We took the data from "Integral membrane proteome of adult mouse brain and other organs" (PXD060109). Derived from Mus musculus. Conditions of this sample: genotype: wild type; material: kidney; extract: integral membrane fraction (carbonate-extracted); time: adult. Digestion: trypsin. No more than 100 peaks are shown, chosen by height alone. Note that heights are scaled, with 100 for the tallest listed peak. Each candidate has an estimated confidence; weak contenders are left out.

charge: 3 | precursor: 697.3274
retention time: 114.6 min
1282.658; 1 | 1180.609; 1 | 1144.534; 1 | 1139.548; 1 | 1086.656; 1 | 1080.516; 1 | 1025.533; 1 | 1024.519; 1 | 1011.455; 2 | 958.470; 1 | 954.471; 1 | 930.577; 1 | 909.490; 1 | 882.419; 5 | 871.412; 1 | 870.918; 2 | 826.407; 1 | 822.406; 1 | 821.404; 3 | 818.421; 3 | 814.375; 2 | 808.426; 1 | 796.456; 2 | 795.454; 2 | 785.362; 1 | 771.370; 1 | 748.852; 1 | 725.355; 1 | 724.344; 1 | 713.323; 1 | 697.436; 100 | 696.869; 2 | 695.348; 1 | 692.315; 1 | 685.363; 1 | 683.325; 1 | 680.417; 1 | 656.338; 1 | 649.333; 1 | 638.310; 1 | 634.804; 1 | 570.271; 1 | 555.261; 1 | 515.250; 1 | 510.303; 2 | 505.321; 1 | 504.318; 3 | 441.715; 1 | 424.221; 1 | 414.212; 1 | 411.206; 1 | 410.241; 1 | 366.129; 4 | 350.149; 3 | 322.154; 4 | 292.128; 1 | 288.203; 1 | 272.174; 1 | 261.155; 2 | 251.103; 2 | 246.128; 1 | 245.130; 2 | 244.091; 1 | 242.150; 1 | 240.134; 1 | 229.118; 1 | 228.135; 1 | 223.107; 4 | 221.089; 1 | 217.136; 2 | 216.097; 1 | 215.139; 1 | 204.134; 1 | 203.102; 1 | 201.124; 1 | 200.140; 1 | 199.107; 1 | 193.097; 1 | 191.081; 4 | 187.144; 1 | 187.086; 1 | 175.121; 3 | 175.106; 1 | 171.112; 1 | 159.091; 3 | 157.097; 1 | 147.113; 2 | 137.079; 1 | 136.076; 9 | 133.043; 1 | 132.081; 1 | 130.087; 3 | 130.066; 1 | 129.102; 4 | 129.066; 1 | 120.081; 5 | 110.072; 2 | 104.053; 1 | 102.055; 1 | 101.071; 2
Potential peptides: {"YWLMLDEKEAQQMYGGK": "99%"}
Formula: C94H140N22O28S2
Monoisotopic mass: 2088.9649 Da
Backbone bonds with an ion: 14 of 16
From protein: Prostaglandin E synthase 2 (Ptges2, Q8BWM0)
Stretches of unproven order: Y1-W2, A10-Q11
Assignments:
ion	m/z
Imm-Y	136.08
y(8)	882.42
y(1)-H2O	129.10
a(2)	322.15
b(2)	350.15
Imm-W	159.09
y(1)-NH3	130.09
y(1)	147.11
y(15) 2+	870.92
Imm-Q	101.07
y(3)	261.16
y(14) 2+	814.38
y(9)	1011.46
y(13) 2+	748.85
y(4)	424.22
y(8) 2+	441.72
y(6)	683.33
Imm-Y M+1	137.08
y(5)	555.26
y(15) 2+ M+1	871.41
Imm-E	102.06
y(2)	204.13
y(12) 2+	692.32
y(11) 2+	634.80
y(10)	1139.55
y(10) 2+	570.27
Imm-M	104.05
Probably co-isolated: TTPTGWTLDQC(+57.02)IQTGVDNPGHPFIK [z=4] - b(2) 203.10, y(4) 504.32, y(7) 795.45, y(8) 909.49, y(9) 1024.52, y(11) 1180.61